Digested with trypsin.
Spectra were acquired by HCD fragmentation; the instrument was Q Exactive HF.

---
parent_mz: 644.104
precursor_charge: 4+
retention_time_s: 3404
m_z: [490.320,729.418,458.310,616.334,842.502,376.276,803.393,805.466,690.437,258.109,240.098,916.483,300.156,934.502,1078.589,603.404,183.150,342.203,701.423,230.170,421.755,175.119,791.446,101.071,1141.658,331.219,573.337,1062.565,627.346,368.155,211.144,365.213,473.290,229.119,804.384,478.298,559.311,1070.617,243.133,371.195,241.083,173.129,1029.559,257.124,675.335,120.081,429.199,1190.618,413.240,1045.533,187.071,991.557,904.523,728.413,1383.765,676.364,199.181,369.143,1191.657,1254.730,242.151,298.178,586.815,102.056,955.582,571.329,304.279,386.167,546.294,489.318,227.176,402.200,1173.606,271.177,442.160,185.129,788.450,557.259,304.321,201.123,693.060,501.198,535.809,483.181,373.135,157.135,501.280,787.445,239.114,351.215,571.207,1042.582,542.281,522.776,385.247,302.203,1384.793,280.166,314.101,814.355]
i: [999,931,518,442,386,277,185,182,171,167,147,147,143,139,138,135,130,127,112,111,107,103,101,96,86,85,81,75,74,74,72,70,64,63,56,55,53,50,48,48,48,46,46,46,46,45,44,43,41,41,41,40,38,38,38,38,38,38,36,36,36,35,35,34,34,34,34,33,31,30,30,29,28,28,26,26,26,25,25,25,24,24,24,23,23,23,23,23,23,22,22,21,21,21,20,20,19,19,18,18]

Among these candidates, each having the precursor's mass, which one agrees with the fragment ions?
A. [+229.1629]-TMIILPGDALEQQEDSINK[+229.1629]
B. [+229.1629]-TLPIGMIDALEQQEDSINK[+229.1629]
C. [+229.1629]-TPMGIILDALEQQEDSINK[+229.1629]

C fits best. Compare the matched b and y ions: 15 for A, 16 for B and 19 for C.

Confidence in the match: 99%
Peak annotations:
- Q immonium, 101.071
- E immonium, 102.056
- int AL-CO, 157.135
- int SI-CO, 173.129
- int AL, 185.129
- int DA, 187.071
- int II-CO, 199.181
- int SI, 201.123
- int II, 227.176
- int LD, 229.119
- tag ion, 230.170
- int EQ-H2O, 240.098
- int LE, 243.133
- int QQ, 257.124
- int EQ, 258.109
- int LDA, 300.156
- y3 2+, 302.203
- b1, 331.219
- int ILD, 342.203
- int EQQ-H2O, 368.155
- int LEQ, 371.195
- int QED, 373.135
- y1, 376.276
- int EQQ, 386.167
- int ILDA, 413.240
- int DALE, 429.199
- y2-NH3, 473.290
- y2, 490.320
- int QQED, 501.198
- y7-H2O 2+, 522.776
- b3, 559.311
- y8-H2O 2+, 586.815
- y3, 603.404
- b4, 616.334
- y4, 690.437
- a5, 701.423
- b5, 729.418
- y5-H2O, 787.445
- y5, 805.466
- b6, 842.502
- y6-H2O, 916.483
- y6, 934.502
- b7, 955.582
- y7-NH3, 1045.533
- y7, 1062.565
- b8, 1070.617
- b9, 1141.658
- y8-NH3, 1173.606
- y8, 1190.618
- b10, 1254.730
- b11, 1383.765